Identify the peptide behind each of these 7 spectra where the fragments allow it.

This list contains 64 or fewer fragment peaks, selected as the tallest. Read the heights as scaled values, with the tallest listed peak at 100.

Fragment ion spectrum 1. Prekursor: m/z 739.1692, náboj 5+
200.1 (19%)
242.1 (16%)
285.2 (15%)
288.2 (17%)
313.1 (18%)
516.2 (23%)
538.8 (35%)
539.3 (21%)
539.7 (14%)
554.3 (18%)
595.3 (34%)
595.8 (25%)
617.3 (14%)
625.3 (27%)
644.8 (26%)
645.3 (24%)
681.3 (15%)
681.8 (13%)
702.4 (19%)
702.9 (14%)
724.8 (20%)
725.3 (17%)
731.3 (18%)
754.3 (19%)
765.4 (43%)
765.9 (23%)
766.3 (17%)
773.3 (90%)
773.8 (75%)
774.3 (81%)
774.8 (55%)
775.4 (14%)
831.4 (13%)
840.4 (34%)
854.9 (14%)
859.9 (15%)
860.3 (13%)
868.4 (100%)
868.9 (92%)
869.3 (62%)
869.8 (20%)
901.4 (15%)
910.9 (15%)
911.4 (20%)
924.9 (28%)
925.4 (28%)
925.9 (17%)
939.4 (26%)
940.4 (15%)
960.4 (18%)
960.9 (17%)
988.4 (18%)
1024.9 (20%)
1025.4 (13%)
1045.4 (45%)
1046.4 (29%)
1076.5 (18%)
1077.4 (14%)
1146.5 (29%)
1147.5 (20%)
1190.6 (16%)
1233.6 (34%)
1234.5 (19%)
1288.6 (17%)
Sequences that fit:
1. GRPTVEAEVHLVN(deam)GSMGLAQVPSGASTGSFEAHELR	fairly high
Modifications: deamidation on N13
Mass error: +1.0 ppm
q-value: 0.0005
Protein match: Enolase (eno, Q110V4)
Location: 18-53
Species: Trichodesmium erythraeum
Order taken from the database: G1-E8, G14-G17, Q20-V21, G24-A25, H33-E34, L35-R36
Assigned peaks: 868.4 b17++, 773.3 y15++, 1045.4 y9, 538.8 b10++, 595.3 b11++, 840.4 b8, 1233.6 y11, 1146.5 y10, 1046.4 y9 iso1, 924.9 b18++, 625.3 y5, 644.8 b12++, 939.4 b9, 911.4 a9, 1147.5 y10 iso1, 724.8 y14++, 1234.5 y11 iso1, 754.3 y6, 702.4 b13++, 1076.5 b10, 554.3 y4, 988.4 y8, 960.4 b19++, 313.1 y5++, 1288.6 b12, 288.2 y2, 901.4 y7, 681.3 y13++, 940.4 b9 iso1, 617.3 y11++ or b18+++, 1077.4 b10 iso1

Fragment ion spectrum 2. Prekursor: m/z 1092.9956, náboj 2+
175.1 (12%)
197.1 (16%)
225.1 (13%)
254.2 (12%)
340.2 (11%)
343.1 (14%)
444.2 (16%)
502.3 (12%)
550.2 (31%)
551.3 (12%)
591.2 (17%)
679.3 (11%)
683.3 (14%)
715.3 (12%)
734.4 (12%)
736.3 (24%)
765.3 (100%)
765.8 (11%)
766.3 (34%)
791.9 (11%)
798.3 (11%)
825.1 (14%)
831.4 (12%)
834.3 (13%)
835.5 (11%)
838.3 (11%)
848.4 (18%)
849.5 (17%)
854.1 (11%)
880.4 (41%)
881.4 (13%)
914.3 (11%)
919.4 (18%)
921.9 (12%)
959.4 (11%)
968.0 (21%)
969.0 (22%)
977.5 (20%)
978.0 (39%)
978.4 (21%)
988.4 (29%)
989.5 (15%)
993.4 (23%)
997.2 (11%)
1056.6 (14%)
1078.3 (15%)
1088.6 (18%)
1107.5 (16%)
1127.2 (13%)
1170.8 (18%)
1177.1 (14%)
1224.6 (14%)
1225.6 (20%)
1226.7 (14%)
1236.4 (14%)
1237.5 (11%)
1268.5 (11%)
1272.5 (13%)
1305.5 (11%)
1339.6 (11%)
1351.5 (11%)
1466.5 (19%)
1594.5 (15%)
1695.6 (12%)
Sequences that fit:
1. GGLDFTKDDENIN(deam)SQPFMR	low
2. GGLDFTKDDENINSQ(deam)PFMR	low
Positional isomers that this scan does not fully resolve.
Assigned peaks (top candidate): 765.3 y6, 880.4 y7, 550.2 y4, 993.4 y8, 1466.5 y12, 848.4 y14++, 591.2 b6, 1107.5 y9, 1078.3 b10, 1236.4 y10, 343.1 b4, 834.3 b8, 881.4 y7 iso1, 1695.6 y14, 175.1 y1, 921.9 y15++, 551.3 y4 iso1, 1351.5 y11, 1305.5 b12, 1237.5 y10 iso1

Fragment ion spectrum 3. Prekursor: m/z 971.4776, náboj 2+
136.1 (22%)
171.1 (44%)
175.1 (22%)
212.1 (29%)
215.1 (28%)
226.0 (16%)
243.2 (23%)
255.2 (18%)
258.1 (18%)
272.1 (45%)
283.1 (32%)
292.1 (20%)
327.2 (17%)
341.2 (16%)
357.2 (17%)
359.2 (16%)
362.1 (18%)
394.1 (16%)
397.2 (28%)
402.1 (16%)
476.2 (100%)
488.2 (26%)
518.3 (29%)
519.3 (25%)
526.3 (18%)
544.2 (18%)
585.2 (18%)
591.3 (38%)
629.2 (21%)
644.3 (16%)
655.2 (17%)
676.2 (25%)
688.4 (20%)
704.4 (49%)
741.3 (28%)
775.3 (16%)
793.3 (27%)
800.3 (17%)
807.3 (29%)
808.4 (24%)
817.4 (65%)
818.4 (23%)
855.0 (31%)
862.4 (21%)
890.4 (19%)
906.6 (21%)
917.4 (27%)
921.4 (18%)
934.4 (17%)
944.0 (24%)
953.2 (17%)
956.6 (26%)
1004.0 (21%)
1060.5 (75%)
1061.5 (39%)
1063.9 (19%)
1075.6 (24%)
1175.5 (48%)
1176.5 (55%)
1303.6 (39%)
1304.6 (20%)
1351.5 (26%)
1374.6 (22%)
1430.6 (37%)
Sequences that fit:
1. LENPNAQN(deam)GWILDGFPR	high
Modifications: deamidation on N8
Mass error: +1.3 ppm
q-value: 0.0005
Protein match: Adenylate kinase (adk, Q110C6)
Location: 73-89
Species: Trichodesmium erythraeum
Order taken from the database: L1-E2, P4-N5, G9-W10, G14-F15
Assigned peaks: 476.2 y4, 1060.5 y9, 817.4 y7, 704.4 y6, 1175.5 y10, 272.1 y2, 1061.5 y9 iso1, 1303.6 y11, 591.3 y5, 215.1 a2, 793.3 y14++, 1351.5 b12, 818.4 y7 iso1, 243.2 b2, 1374.6 y12, 175.1 y1, 1304.6 y11 iso1, 255.2 y2-NH3, 921.4 b9-H2O, 357.2 b3, 402.1 y3-NH3

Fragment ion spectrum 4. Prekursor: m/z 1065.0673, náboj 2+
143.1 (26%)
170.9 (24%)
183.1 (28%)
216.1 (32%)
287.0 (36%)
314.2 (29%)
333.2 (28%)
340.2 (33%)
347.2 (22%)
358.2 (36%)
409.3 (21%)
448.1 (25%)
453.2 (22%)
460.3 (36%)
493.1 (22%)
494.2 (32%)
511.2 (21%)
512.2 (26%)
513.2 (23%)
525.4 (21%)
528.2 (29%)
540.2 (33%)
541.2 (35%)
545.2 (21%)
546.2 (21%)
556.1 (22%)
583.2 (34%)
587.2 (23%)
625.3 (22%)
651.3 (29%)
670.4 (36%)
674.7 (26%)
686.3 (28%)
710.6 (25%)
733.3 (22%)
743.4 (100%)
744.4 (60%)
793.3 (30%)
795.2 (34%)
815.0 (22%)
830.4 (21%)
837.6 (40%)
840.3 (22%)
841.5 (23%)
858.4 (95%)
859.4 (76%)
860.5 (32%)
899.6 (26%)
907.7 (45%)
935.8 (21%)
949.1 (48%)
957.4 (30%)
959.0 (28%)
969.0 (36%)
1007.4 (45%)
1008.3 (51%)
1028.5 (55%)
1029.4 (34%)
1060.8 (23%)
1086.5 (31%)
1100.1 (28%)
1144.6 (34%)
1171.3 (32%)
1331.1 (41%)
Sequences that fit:
1. AVASQAQANFIAVN(deam)GPELLSK	high
Modifications: deamidation on N14
Mass error: +1.7 ppm
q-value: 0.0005
Protein match: Vesicle-fusing ATPase (Tery_2337, Q112L7)
Location: 427-447
Species: Trichodesmium erythraeum
Order taken from the database: A1-V2, A3-A6, Q7-N9, F10-I11, P16-E17, L19-K21
Assigned peaks: 743.4 y7, 858.4 y8, 744.4 y7 iso1, 1028.5 y10, 460.3 y4, 1029.4 y10 iso1, 957.4 y9, 528.2 b6, 686.3 y6, 143.1 a2, 170.9 b2, 841.5 b9, 347.2 y3, 511.2 b6-NH3

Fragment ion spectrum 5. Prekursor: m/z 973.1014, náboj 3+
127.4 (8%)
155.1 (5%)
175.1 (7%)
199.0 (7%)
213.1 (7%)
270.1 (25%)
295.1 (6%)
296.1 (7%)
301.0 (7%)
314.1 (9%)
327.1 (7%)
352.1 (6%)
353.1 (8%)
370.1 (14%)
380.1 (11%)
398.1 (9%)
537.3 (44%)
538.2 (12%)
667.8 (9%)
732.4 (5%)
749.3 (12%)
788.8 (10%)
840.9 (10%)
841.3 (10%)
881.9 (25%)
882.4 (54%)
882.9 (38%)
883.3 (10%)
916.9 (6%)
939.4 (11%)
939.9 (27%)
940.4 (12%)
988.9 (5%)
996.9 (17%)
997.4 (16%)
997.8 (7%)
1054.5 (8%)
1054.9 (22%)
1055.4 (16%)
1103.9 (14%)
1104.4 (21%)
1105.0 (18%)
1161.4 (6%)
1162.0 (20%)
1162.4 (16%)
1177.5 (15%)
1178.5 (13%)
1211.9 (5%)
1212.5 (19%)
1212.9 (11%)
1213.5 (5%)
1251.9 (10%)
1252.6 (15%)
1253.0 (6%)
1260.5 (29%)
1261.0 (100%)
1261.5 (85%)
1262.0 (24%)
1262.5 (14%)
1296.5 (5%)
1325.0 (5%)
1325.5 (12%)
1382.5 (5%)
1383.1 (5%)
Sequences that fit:
1. GPN(deam)GAPTDVDDDGENERPFALPDYQAR	fairly high
Modifications: deamidation on N3
Mass error: +0.9 ppm
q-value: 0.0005
Protein match: Hemolysin-type calcium-binding region (Tery_3467, Q10YW6)
Location: 316-342
Species: Trichodesmium erythraeum
Order taken from the database: G1-P2, N15-R17, P18-L21, P22-D23, Y24-A26
Assigned peaks: 1261.0 y22++, 882.4 y15++, 537.3 y4, 939.9 y16++, 270.1 b3, 1054.9 y18++, 1104.4 y19++, 1162.0 y20++, 1212.5 b13, 996.9 y17++, 1177.5 y10, 370.1 a5, 1178.5 y10 iso1, 749.3 y6, 538.2 y4 iso1, 380.1 b5-H2O, 840.9 y22+++, 788.8 y13++, 398.1 b5, 175.1 y1, 327.1 b4, 1296.5 y23++, 1382.5 y25++, 155.1 b2, 1325.0 y24++, 1211.9 y21++

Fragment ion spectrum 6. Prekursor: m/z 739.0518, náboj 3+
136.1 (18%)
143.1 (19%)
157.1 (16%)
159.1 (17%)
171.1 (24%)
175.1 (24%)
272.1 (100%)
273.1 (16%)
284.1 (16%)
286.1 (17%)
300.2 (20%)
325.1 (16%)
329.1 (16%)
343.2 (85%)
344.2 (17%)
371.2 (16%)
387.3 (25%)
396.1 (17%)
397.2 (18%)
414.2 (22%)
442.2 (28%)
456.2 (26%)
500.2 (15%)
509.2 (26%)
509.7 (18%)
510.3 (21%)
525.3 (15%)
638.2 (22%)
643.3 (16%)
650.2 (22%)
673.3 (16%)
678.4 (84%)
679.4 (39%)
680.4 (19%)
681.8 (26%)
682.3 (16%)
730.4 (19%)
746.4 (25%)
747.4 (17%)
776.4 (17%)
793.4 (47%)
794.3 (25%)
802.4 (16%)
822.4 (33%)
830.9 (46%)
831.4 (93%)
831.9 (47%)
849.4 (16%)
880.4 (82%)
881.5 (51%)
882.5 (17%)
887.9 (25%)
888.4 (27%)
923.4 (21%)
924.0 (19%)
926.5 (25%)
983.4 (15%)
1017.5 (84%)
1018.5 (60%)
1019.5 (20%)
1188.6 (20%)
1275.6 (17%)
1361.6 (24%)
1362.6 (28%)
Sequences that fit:
1. VGDVAIGLESSGIHSN(deam)GFSLVR	fairly high
Modifications: deamidation on N16
Mass error: +2.5 ppm
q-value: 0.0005
Protein match: Phosphoribosylformylglycinamidine cyclo-ligase (purM, Q110U7)
Location: 172-193
Species: Trichodesmium erythraeum
Order taken from the database: V1-D3, L8-E9, S11-I13, G17-S19, L20-V21
Assigned peaks: 272.1 b3, 831.4 y16++, 343.2 a4, 678.4 y6, 1017.5 y9, 880.4 y8, 1018.5 y9 iso1, 881.5 y8 iso1, 793.4 y7, 679.4 y6 iso1, 442.2 b5, 456.2 y4-H2O, 681.8 y13++, 887.9 y17++, 387.3 y3, 794.3 y7 iso1, 175.1 y1, 1361.6 y13, 638.2 y12++, 414.2 a5, 923.4 b10-H2O or y18++, 776.4 y7-NH3, 157.1 b2 or y1-H2O, 802.4 y15++, 371.2 b4

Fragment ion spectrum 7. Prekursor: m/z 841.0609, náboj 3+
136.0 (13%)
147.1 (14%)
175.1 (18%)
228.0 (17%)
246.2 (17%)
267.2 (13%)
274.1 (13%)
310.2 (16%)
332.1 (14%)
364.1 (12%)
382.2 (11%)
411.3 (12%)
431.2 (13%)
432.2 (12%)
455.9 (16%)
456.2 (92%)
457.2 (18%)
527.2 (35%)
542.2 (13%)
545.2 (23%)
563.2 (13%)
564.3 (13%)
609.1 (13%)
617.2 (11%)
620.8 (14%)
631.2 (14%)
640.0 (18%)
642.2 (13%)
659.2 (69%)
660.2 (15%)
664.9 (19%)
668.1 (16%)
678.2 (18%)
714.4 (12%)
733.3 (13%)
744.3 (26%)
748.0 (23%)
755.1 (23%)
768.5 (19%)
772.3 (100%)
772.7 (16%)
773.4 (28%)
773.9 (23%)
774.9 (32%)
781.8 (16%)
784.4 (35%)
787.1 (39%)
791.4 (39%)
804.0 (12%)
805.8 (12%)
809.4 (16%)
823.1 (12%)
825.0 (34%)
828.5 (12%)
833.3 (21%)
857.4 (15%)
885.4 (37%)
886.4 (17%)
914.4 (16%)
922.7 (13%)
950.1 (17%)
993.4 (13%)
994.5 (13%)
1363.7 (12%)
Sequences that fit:
1. HEDYNIISN(deam)ASC(cam)TTNC(cam)LAPIVK	medium
2. HEDYN(deam)IISNASC(cam)TTNC(cam)LAPIVK	very low
Positional isomers that this scan does not fully resolve.
Protein match: Glyceraldehyde-3-phosphate dehydrogenase (Tery_4030, Q10XH6)
Location: 144-165
Species: Trichodesmium erythraeum
Assigned peaks (top candidate): 772.3 b6, 456.2 y4, 659.2 b5, 885.4 b7, 527.2 y5, 744.3 a6, 545.2 b4, 457.2 y4 iso1, 246.2 y2, 886.4 b7 iso1, 914.4 y8, 857.4 a7, 660.2 b5 iso1, 631.2 a5, 147.1 y1, 136.0 immonium Y, 267.2 b2, 642.2 b5-NH3, 364.1 b3-H2O, 1363.7 y12, 382.2 b3

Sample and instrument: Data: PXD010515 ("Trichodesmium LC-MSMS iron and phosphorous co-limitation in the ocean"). The material is from Trichodesmium erythraeum IMS101. Trichodesmium erythraeum IMS101 was grown under replete, iron-limited, phosphorus-limited and Fe/P co-limited conditions. Cell lines had been selected under 380 or 750 ppm CO2 for about 7 years. The study compares label-free proteomes across nutrient and CO2 treatments with three biological replicates each. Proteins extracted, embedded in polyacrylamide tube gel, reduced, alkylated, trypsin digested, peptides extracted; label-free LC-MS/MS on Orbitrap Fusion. Recorded for this sample: strain: IMS101. Enzyme used for proteolysis: trypsin. For these measurements the instrument was Orbitrap Fusion. MS2 resolution: low (0.5 m/z tolerance).